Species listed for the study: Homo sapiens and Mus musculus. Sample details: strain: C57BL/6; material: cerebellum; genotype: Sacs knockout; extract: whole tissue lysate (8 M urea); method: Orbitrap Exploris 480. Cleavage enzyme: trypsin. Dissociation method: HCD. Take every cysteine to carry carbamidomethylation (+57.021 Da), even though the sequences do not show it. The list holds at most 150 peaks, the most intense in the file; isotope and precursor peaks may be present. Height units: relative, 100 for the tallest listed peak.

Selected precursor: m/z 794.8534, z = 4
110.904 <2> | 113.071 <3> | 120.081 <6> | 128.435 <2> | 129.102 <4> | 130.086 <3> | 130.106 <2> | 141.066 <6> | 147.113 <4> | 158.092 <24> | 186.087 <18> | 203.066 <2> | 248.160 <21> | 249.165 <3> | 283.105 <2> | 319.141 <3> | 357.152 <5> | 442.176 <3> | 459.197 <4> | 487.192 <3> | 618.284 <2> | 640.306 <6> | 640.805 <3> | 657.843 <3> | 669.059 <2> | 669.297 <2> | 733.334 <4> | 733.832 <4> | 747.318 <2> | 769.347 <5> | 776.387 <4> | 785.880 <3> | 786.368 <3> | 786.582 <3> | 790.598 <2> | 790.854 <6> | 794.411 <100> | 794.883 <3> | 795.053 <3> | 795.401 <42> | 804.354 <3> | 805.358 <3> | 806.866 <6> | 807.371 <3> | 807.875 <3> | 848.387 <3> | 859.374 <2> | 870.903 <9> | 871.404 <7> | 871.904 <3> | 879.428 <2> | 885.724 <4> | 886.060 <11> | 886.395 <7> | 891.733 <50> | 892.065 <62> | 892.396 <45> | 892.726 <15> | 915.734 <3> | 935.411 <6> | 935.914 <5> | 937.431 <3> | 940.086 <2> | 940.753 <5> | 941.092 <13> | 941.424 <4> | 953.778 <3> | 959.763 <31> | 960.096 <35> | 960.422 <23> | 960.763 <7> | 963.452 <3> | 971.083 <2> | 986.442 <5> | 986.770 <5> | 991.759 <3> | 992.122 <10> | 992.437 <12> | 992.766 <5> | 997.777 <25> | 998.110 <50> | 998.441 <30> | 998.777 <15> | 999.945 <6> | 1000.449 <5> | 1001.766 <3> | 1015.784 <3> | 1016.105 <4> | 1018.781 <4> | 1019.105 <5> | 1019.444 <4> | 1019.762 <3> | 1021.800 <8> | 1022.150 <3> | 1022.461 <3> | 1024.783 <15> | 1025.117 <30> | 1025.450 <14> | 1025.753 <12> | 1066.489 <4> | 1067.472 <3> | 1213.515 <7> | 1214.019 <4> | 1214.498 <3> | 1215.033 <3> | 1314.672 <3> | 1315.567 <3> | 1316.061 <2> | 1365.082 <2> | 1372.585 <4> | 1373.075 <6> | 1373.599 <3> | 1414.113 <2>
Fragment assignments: 147.113: y1 | 248.160: y2 | 986.442: y9 | 640.306: y11^2+ | 733.334: y13^2+ | 806.866: y14^2+ | 870.903: y16^2+ | 935.411: y17^2+ | 999.945: y18^2+ | 859.374: y22^3+ | 891.733: y23^3+ | 940.753: y24^3+ | 959.763: y25^3+ | 997.777: y26^3+ | 186.087: b2 | 357.152: b4 | 747.318: b13^2+ | 129.102: y1-H2O | 130.086: y1-NH3 | 283.105: b3-NH3 | 487.192: b5-NH3 | 158.092: a2 | 790.598: precursor-NH3^4+ | 203.066: int(SD) | 319.141: int(NGF) | 804.354: int(PYREEE) | 120.081: imm(F) | 249.165: y2 13C | 640.805: y11^2+ 13C | 733.832: y13^2+ 13C | 790.854: precursor-NH3^4+ 13C | 805.358: int(PYREEE) 13C | 807.371: y14^2+ 13C | 807.875: y14^2+ 13C2 | 871.404: y16^2+ 13C | 871.904: y16^2+ 13C2 | 892.065: y23^3+ 13C | 892.396: y23^3+ 13C2 | 892.726: y23^3+ 13C3 | 935.914: y17^2+ 13C | 941.092: y24^3+ 13C | 941.424: y24^3+ 13C2 | 960.096: y25^3+ 13C | 960.422: y25^3+ 13C2 | 960.763: y25^3+ 13C3 | 998.110: y26^3+ 13C | 998.441: y26^3+ 13C2 | 998.777: y26^3+ 13C3 | 1000.449: y18^2+ 13C
Shortlist:
1. NANGFPYREEEEGAFGEHRSQGTYSDTK (secure, 99%)
Mods: none
Elemental formula: C135H194N40O50
Calculated mass: 3175.3867 Da
Mass error: -0.7 ppm
Cleavages seen: 15 of 27
From protein: Microtubule-associated protein 2 (Map2, P20357)
Protein positions: 44-71
Species: Mus musculus
Precursor neutral mass: 3175.384 Da
Order not shown by the fragments: N1-A2, Y7-E10, G16-E17, H18-R19, S20-D26